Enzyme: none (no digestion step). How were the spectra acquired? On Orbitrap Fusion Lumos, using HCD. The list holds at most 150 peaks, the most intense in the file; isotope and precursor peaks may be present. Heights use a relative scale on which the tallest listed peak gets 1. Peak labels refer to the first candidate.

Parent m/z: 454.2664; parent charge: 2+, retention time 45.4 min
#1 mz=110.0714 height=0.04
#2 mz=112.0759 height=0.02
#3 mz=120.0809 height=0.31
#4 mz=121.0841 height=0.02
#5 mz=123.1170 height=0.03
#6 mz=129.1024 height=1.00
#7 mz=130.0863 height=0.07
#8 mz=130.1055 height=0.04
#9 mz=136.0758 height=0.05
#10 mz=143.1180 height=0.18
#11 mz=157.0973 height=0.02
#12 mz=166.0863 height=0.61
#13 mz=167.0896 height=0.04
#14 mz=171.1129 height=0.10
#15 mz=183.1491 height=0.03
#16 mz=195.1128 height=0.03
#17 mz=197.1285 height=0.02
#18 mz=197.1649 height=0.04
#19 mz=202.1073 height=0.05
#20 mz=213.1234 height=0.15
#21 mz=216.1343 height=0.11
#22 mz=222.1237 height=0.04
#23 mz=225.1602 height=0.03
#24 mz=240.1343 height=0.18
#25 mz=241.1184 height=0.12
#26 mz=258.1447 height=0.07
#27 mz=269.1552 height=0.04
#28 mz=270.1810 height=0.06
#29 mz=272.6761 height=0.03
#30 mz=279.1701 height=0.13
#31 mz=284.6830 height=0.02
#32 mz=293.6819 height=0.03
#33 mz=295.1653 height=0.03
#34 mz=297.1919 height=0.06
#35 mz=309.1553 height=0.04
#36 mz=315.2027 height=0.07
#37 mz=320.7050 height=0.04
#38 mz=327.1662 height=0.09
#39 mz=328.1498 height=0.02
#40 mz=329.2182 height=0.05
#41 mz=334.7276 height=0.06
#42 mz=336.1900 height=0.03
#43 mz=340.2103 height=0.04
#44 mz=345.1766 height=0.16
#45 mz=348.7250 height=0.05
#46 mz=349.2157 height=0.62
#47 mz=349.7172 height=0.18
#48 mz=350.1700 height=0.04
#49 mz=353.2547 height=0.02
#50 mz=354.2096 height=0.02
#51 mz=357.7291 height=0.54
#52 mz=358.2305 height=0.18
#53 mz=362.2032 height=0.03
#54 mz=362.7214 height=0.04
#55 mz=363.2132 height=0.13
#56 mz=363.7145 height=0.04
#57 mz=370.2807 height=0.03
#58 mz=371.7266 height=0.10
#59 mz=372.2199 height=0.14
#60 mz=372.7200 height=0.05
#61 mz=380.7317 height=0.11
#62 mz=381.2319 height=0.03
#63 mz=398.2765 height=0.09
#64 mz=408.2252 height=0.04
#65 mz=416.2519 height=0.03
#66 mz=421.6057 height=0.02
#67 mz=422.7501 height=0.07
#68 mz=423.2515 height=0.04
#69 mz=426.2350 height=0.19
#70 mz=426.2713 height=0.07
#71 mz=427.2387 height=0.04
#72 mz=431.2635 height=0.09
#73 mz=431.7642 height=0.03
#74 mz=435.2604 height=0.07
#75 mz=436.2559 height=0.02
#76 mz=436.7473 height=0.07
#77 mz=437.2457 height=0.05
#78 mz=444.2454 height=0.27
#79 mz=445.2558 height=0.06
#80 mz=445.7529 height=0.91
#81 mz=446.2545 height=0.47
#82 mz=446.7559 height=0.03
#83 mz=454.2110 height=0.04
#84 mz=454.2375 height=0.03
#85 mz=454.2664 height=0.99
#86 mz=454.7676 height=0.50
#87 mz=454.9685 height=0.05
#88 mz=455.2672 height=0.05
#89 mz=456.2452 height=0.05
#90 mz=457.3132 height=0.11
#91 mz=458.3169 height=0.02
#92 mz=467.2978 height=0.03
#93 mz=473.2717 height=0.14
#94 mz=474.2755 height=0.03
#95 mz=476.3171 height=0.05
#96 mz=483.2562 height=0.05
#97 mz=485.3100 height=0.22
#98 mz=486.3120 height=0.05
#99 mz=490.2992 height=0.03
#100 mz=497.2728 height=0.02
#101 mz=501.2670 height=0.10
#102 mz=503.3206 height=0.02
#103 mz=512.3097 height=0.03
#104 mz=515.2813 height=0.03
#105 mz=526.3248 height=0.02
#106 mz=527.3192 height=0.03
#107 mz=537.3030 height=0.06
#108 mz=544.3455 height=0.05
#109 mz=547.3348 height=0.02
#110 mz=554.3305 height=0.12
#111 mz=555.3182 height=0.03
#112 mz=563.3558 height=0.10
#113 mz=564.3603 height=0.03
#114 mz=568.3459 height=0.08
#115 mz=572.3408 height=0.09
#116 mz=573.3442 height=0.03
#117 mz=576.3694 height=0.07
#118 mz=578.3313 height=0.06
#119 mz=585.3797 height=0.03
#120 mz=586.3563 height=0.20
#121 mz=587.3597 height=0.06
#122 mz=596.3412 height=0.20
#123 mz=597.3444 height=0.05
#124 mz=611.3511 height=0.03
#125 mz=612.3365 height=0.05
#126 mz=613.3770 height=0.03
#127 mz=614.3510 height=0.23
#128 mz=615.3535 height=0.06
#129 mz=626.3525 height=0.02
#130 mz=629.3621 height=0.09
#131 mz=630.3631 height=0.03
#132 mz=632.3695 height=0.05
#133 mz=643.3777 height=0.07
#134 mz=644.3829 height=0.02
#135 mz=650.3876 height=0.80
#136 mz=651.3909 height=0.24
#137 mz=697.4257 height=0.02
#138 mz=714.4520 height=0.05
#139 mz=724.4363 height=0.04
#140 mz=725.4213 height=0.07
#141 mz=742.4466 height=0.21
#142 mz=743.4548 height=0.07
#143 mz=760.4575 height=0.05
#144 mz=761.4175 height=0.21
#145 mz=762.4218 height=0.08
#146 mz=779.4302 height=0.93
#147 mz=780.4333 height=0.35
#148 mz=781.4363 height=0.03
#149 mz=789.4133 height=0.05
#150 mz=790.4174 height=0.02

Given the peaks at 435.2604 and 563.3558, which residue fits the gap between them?
Observed 128.0954, residue mass 128.0950, matched to lysine (K).

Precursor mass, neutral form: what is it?
Result 906.518 Da; calc: (m/z − 1.00728) × 2.

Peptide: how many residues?
It has 8 residues.

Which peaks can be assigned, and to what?
y1 +F (166.0863) | y2 +L (279.1701) | y3 +G (336.1900) | y4 +V (435.2604) | y5 +K (563.3558) | y6 +S (650.3876) | y7 +E (779.4302) | b2 +KE (258.1447) | b3 +S (345.1766) | b4 +K (473.2717) | b5 +V (572.3408) | b6 +G (629.3621) | b7 +L (742.4466) | b7(2+) (371.7266) | y7-H2O (761.4175) | b2-H2O (240.1343) | b2-NH3 (241.1184) | b3-H2O (327.1662) | b3-NH3 (328.1498) | b4-NH3 (456.2452) | b5-H2O (554.3305) | b5-NH3 (555.3182) | b6-H2O (611.3511) | b6-NH3 (612.3365) | b7-H2O (724.4363) | b7-NH3 (725.4213) | b7-H2O(2+) (362.7214) | b7-NH3(2+) (363.2132) | a5 (544.3455) | a7 (714.4520) | precursor-NH3(2+) (445.7529) | precursor(2+) (454.2664) | int. VG-CO (129.1024) | int. GL-CO (143.1180) | int. VG (157.0973) | int. GL (171.1129) | int. SK (216.1343) | int. VGL (270.1810) | int. SKV-H2O (297.1919) | int. SKV (315.2027) | int. KVGL (398.2765) | int. ESKV (444.2454) | imm. F (120.0809) | imm. F M+1 (121.0841) | int. VG-CO M+1 (130.1055) | y1 M+1 (167.0896) | b7-NH3(2+) M+1 (363.7145) | precursor-NH3(2+) M+1 (446.2545) | precursor-NH3(2+) M+2 (446.7559) | precursor(2+) M+1 (454.7676) | precursor(2+) M+2 (455.2672) | b4 M+1 (474.2755) | y5 M+1 (564.3603) | b5 M+1 (573.3442) | b6 M+1 (630.3631) | y6 M+1 (651.3909) | b7 M+1 (743.4548) | y7-H2O M+1 (762.4218) | y7 M+1 (780.4333) | y7 M+2 (781.4363)

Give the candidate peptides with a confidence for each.
KESKVGLF
Estimated probability: 99%

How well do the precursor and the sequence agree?
Compared with the calculated m/z (454.2660), the error amounts to +0.9 ppm.